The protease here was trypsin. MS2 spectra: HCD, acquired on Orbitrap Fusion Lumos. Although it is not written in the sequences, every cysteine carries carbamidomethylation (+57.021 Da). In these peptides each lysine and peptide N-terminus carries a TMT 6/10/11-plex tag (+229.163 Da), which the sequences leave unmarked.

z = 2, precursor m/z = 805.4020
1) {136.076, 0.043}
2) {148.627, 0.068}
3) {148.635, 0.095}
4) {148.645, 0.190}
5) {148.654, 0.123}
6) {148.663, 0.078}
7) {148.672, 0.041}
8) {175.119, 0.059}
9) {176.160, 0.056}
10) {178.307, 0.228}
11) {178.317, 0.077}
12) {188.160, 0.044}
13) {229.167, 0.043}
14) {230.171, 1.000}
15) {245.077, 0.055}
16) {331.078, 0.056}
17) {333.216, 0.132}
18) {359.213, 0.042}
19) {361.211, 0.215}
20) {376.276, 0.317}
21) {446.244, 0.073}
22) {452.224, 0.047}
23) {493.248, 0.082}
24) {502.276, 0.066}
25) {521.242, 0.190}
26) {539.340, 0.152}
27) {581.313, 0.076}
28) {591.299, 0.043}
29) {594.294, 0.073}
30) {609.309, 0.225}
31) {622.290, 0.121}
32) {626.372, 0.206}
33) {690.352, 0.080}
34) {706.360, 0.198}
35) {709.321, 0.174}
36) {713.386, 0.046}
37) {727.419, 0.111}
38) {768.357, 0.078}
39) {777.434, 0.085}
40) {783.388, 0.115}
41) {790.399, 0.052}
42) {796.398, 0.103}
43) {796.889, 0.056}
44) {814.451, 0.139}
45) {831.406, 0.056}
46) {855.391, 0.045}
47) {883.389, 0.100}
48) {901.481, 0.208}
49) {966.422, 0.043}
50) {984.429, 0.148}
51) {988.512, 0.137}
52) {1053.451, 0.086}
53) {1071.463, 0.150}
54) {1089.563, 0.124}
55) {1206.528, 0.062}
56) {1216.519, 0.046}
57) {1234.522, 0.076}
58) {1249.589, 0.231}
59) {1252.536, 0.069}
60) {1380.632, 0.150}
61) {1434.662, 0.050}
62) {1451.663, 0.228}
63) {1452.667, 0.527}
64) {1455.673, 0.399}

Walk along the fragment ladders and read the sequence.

For precursor m/z 805.4020 and charge 2+: neutral mass 1608.789 Da.

y ions, from the C-terminus, starting at water plus a proton (19.018):
y1 376.276: +357.258 = K(+229.16)
y2 539.340: +163.064 = Y
y3 626.372: +87.032 = S
y4 727.419: +101.047 = T
y5 814.451: +87.032 = S
y6 901.481: +87.030 = S
y7 988.512: +87.031 = S
y8 1089.563: +101.051 = T
y9 1249.589: +160.026 = C(+57.02)
Final y -> MH+: 360.21 = M with the terminal +229.16

b series, reading in from the N-terminus, initial value a proton (1.007):
b1 361.211: +360.204 = M with the terminal +229.16
b2 521.242: +160.031 = C(+57.02)
b3 622.290: +101.048 = T
b4 709.321: +87.031 = S
b6 883.389: +174.068 = possibly S + S
b7 984.429: +101.040 = T
b8 1071.463: +87.034 = S
b9 1234.522: +163.059 = Y
Last b ion to MH+ minus water: 357.26 = K(+229.16)

Spectrum assigned to MCTSSSTSYK (calc. 1608.789 Da).

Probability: 99%
Matched peaks: [(136.076, "immonium Y"), (230.171, "cleaved tag"), (333.216, "a1"), (361.211, "b1"), (376.276, "y1"), (493.248, "a2"), (521.242, "b2"), (539.340, "y2"), (594.294, "a3"), (622.290, "b3"), (626.372, "y3"), (709.321, "b4"), (727.419, "y4"), (796.398, "prec-H2O^2+"), (796.889, "prec-NH3^2+"), (814.451, "y5"), (855.391, "a6"), (883.389, "b6"), (901.481, "y6"), (966.422, "b7-H2O"), (984.429, "b7"), (988.512, "y7"), (1053.451, "b8-H2O"), (1071.463, "b8"), (1089.563, "y8"), (1206.528, "a9"), (1216.519, "b9-H2O"), (1234.522, "b9"), (1249.589, "y9")]